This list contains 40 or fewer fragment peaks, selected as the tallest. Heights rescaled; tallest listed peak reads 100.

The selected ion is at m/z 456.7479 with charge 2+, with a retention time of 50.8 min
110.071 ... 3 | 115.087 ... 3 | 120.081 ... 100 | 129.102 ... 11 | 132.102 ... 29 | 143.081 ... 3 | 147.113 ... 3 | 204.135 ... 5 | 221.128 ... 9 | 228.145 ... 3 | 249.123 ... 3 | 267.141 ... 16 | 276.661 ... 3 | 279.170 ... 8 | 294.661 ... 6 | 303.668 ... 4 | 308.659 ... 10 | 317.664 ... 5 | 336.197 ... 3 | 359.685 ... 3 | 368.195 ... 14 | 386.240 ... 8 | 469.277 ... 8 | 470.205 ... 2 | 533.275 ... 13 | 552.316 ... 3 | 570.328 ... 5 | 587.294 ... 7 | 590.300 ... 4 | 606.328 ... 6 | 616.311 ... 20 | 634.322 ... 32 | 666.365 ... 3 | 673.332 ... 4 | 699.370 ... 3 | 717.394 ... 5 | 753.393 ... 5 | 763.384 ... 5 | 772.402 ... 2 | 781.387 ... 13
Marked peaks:
* 132.10 = y(1) +L
* 279.17 = y(2) +F
* 386.24 = b(4)
* 533.28 = b(5) +M[+15.9949]
* 267.14 = b(5)++
* 634.32 = b(6) +T
* 317.66 = b(6)++
* 781.39 = b(7) +F
* 469.28 = b(5)-CH4SO
* 570.33 = b(6)-CH4SO
* 616.31 = b(6)-H2O
* 308.66 = b(6)-H2O++
* 717.39 = b(7)-CH4SO
* 763.38 = b(7)-H2O
* 606.33 = a(6)
* 753.39 = a(7)
* 221.13 = internal-TF-CO
* 249.12 = internal-TF
* 120.08 = imm. F
Likeliest peptide: KGTVM[+15.9949]TFL
Est. probability: 0.98
Elemental formula: C41H69N9O12S
Calculated mass: 911.4786 Da
Mass error: +2.9 ppm
Backbone bonds with an ion: 4 of 7
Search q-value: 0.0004
Protein: D-dopachrome decarboxylase (Ddt, P80254)
Position in protein: 111-118
Taxon: Rattus norvegicus
Observed mass: 911.481 Da

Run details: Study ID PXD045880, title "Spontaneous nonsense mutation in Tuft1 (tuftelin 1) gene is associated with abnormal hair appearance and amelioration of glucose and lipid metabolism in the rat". Species of origin: Rattus norvegicus. Sample conditions: strain: BXH6 recombinant inbred; material: liver; genotype: wild type. The proteins had been digested by trypsin. These are HCD spectra acquired on Orbitrap Exploris 480.